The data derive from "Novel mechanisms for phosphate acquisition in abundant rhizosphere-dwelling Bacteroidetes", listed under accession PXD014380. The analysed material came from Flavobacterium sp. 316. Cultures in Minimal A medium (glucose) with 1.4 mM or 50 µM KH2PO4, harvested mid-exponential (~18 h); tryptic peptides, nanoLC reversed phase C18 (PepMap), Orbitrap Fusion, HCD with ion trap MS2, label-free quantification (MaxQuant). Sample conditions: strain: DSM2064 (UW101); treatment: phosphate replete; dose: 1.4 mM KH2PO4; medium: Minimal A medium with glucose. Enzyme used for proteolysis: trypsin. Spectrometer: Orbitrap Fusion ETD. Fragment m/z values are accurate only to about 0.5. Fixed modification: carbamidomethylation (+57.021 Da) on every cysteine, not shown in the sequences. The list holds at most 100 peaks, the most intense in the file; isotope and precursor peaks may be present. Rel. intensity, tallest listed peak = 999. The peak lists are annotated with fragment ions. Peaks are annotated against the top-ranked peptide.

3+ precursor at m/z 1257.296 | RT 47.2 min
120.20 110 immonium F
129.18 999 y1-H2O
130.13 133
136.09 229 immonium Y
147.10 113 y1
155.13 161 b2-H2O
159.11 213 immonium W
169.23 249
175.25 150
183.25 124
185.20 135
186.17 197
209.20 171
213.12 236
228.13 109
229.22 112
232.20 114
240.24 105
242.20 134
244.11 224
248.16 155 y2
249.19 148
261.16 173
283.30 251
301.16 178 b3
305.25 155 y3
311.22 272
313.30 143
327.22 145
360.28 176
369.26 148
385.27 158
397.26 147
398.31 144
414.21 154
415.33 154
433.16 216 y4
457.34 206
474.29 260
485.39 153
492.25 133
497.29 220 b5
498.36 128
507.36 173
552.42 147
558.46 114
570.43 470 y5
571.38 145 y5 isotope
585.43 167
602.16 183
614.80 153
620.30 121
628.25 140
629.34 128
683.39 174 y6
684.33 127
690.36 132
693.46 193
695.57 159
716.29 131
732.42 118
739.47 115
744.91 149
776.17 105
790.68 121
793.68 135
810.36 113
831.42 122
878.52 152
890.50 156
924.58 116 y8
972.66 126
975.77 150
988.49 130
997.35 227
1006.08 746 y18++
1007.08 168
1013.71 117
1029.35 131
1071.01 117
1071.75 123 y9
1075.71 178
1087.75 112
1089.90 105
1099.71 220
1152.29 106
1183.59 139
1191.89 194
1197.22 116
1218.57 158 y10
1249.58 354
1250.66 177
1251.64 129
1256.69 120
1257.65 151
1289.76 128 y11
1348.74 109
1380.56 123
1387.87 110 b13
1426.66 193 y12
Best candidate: DGKPVNYQTGTIIWGEPGTNSQHAFFQLIHQGTK (very high, 98%)
Modified residues: none
Calculated monoisotopic mass: 3768.8649 Da
Share of listed intensity explained: 30%
Observed mass: 3768.866 Da
Order taken from the database: D1-K3, P4-V5, N6-I13, W14-E16, P17-Q22, Q27-L28